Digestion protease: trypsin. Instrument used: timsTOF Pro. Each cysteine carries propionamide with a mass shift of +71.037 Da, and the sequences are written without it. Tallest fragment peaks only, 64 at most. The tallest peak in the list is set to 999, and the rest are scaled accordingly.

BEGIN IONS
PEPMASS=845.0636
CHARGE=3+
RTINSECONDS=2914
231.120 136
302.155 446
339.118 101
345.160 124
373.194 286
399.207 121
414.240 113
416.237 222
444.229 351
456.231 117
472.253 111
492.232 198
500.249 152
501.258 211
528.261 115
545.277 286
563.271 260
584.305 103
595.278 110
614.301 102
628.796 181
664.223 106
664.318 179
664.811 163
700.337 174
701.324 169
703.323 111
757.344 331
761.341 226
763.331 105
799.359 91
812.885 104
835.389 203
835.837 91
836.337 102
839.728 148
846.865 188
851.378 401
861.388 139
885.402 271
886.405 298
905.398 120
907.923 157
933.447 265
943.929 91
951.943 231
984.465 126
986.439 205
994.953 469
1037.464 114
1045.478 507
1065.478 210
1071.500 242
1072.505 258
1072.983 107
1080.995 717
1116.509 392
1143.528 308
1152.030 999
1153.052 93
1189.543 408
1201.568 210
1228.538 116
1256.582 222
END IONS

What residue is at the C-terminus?
Lysine [K].

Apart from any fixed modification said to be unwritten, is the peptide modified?
Nope.

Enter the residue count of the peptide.
A total of 25 residues.

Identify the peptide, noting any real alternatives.
MVAAATSSLCEAANASVQGHASEEK
Certainty: high
Competing matches: none close

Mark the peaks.
y4: 492.232
y5: 563.271
y6: 700.337
y7: 757.344
y8: 885.402
y9: 984.465
y10: 1071.500
y12: 1256.582
y12^2: 628.796
y13^2: 664.318
y16^2: 851.378
y17^2: 907.923
y19^2: 994.953
y20^2: 1045.478
y21^2: 1080.995
y22^2: 1116.509
y23^2: 1152.030
y24^2: 1201.568
b2: 231.120
b3: 302.155
b4: 373.194
b5: 444.229
b6: 545.277
y19-NH3^2: 986.439
y23-NH3^2: 1143.528
b7-H2O: 614.301
b8-H2O: 701.324
y8 M+1: 886.405
y10 M+1: 1072.505

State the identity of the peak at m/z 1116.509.
The annotation at m/z 1116.509 is y22^2, which stands for the last 22 residues (AATSSLCEAANASVQGHASEEK), charge 2+.